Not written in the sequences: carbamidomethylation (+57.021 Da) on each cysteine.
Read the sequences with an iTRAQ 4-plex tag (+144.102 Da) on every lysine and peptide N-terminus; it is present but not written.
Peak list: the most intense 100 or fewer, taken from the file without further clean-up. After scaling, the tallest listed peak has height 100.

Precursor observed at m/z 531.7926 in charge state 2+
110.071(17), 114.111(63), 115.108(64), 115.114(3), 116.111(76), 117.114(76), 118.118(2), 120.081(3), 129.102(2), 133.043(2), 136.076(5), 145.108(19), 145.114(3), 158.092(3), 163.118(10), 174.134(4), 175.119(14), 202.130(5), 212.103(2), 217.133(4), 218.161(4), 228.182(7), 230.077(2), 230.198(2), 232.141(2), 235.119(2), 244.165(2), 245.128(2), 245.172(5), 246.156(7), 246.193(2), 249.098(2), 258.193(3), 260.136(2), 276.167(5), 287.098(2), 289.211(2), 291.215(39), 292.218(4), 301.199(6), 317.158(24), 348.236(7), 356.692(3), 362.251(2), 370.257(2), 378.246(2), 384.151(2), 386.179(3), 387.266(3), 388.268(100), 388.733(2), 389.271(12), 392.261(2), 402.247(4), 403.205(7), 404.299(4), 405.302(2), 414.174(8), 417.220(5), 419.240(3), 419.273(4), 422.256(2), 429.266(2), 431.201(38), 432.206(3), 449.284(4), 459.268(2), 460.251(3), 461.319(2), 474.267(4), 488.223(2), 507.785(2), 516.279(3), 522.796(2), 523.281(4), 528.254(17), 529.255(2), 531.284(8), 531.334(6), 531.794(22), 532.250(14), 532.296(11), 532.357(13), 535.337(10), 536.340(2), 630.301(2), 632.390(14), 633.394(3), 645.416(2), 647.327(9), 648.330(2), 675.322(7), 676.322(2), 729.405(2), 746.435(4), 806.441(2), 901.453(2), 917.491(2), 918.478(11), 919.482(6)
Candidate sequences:
1) GDNPFPK (99%)
Molecular formula: C43[13C]6H75N11[15N]2O13
Calculated monoisotopic mass: 1061.5749 Da
Bonds covered: 6 of 6
Species: Mus musculus
Measured neutral mass: 1061.571 Da
Stretches of unproven order: none
Annotation: 291.215 y1 +K | 388.268 y2 +P | 535.337 y3 +F | 632.390 y4 +P | 746.435 y5 +N | 202.130 b1 +G | 317.158 b2 +D | 431.201 b3 +N | 528.254 b4 +P | 675.322 b5 +F | 370.257 y2-H2O | 729.405 y5-NH3 | 414.174 b3-NH3 | 174.134 a1 | 403.205 a3 | 647.327 a5 | 523.281 parent-NH3^2 | 531.794 parent^2 | 212.103 internal NP | 217.133 internal PF-CO | 230.077 internal DN | 245.128 internal PF | 120.081 immonium F | 145.108 intact tag | 114.111 reporter ion | 115.108 reporter ion | 115.114 reporter ion | 116.111 reporter ion | 117.114 reporter ion | 118.118 reporter ion 13C | 292.218 y1 13C | 389.271 y2 13C | 432.206 b3 13C | 529.255 b4 13C | 532.296 parent^2 13C | 536.340 y3 13C | 633.394 y4 13C | 648.330 a5 13C | 676.322 b5 13C

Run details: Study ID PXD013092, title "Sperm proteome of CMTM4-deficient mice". The sample is from Mus musculus. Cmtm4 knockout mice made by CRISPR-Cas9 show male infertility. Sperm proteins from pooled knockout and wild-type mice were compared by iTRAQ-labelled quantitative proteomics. Recorded for this sample: material: sperm; itraq mix: Cmtm4 knockout and wild type. Protease: trypsin. Run on Q Exactive.